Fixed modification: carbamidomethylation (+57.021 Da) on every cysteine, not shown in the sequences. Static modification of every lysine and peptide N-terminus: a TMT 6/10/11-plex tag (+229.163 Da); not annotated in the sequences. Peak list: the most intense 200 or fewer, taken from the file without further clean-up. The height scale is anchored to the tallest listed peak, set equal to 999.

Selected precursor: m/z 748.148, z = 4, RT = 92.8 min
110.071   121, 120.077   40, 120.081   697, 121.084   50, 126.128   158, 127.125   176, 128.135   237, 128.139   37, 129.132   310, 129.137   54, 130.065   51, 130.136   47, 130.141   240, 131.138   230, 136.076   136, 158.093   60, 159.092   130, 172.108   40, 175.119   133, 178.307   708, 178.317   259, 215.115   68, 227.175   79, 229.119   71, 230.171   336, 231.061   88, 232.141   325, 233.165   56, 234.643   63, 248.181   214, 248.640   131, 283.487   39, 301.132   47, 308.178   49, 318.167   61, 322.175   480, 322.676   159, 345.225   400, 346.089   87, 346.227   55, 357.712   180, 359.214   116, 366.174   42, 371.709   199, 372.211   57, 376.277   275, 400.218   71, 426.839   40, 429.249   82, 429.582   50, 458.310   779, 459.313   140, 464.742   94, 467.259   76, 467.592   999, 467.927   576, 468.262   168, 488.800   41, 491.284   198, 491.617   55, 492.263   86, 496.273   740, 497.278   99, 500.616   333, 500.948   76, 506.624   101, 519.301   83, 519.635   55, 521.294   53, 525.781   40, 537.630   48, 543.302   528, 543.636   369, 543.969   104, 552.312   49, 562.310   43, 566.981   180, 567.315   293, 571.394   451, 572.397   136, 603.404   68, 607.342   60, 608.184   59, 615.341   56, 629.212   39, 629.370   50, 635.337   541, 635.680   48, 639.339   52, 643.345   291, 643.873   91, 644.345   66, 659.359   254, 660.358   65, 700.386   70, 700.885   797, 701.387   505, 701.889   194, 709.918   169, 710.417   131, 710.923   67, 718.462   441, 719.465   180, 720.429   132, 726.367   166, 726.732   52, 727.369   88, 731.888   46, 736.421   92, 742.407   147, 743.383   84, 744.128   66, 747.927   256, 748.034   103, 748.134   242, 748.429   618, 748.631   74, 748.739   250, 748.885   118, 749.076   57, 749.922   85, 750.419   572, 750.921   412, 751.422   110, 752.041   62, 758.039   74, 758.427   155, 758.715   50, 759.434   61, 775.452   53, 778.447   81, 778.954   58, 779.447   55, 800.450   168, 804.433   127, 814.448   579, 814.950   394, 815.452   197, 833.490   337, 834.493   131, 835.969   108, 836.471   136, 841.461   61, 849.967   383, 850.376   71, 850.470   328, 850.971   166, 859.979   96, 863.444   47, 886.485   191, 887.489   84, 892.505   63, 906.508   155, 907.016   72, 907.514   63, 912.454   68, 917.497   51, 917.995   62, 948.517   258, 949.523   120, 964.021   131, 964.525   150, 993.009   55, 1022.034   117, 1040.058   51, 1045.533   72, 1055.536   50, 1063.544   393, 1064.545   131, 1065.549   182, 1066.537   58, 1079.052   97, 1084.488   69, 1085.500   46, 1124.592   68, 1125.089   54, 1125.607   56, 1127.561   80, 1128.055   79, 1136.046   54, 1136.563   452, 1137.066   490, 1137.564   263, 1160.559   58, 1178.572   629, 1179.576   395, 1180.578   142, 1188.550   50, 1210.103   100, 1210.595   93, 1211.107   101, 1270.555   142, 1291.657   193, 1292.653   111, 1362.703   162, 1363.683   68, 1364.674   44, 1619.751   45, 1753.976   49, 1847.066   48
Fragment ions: 175.119 = y1 +R, 232.141 = y2 +G, 345.225 = y3 +I, 458.310 = y4 +L, 571.394 = y5 +I, 718.462 = y6 +F, 833.490 = y7 +D, 948.517 = y8 +D, 1063.544 = y9 +D, 1178.572 = y10 +D, 1291.657 = y11 +L, 1362.703 = y12 +A, 1124.592 = y18(2+), 359.214 = b1 +E, 496.273 = b2 +H, 248.640 = b2(2+), 643.345 = b3 +F, 322.175 = b3(2+), 742.407 = b4 +V, 371.709 = b4(2+), 400.218 = b5(2+) +G, 464.742 = b6(2+) +E, 429.249 = b7(3+) +K, 700.885 = b8(2+) +D, 467.592 = b8(3+), 750.419 = b9(2+) +V, 500.616 = b9(3+), 814.448 = b10(2+) +Q, 543.302 = b10(3+), 849.967 = b11(2+) +A, 566.981 = b11(3+), 906.508 = b12(2+) +L, 964.021 = b13(2+) +D, 1079.052 = b15(2+) +DD, 1136.563 = b16(2+) +D, 758.039 = b16(3+), 1210.103 = b17(2+) +F, 158.093 = y1-NH3, 215.115 = y2-NH3, 1045.533 = y9-H2O, 1160.559 = y10-H2O, 841.461 = b11-NH3(2+), 1127.561 = b16-H2O(2+), 615.341 = a3, 227.175 = int(IL), 229.119 = int(LD), 231.061 = int(DD), 346.089 = int(DDD), 659.359 = int(GEKD), 110.071 = imm H, 120.081 = imm F, 230.171 = whole tag, 126.128 = tag reporter, 127.125 = tag reporter, 128.135 = tag reporter, 128.139 = tag reporter, 129.132 = tag reporter, 129.137 = tag reporter, 130.136 = tag reporter, 130.141 = tag reporter, 131.138 = tag reporter, 121.084 = imm F 13C, 322.676 = b3(2+) 13C, 346.227 = y3 13C, 372.211 = b4(2+) 13C, 429.582 = b7(3+) 13C, 459.313 = y4 13C, 467.927 = b8(3+) 13C, 468.262 = b8(3+) 13C2, 497.278 = b2 13C, 500.948 = b9(3+) 13C, 543.636 = b10(3+) 13C, 543.969 = b10(3+) 13C2, 567.315 = b11(3+) 13C, 572.397 = y5 13C, 644.345 = b3 13C, 660.358 = int(GEKD) 13C, 701.387 = b8(2+) 13C, 701.889 = b8(2+) 13C2, 719.465 = y6 13C, 750.921 = b9(2+) 13C, 751.422 = b9(2+) 13C2, 814.950 = b10(2+) 13C, 815.452 = b10(2+) 13C2, 834.493 = y7 13C, 850.470 = b11(2+) 13C, 850.971 = b11(2+) 13C2, 907.016 = b12(2+) 13C, 907.514 = b12(2+) 13C2, 949.523 = y8 13C, 964.525 = b13(2+) 13C, 1064.545 = y9 13C, 1125.089 = y18(2+) 13C, 1128.055 = b16-H2O(2+) 13C, 1137.066 = b16(2+) 13C, 1137.564 = b16(2+) 13C2, 1179.576 = y10 13C, 1180.578 = y10 13C2, 1210.595 = b17(2+) 13C, 1211.107 = b17(2+) 13C2, 1292.653 = y11 13C
Likeliest peptide: EHFVGEKDVQALDDDDFILIGR (confidence 99%)
PTMs: only the fixed ones
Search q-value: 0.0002
Neutral mass: 2988.563 Da

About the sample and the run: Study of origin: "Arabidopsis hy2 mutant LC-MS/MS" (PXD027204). Source species: Arabidopsis thaliana. The sample: strain: Col-4; material: seedlings; genotype: wild type; medium: half-strength Murashige and Skoog, 1% sucrose, agar; fraction: 5. The digest was prepared with trypsin. Spectra were acquired by HCD fragmentation; the instrument was Orbitrap Fusion Lumos.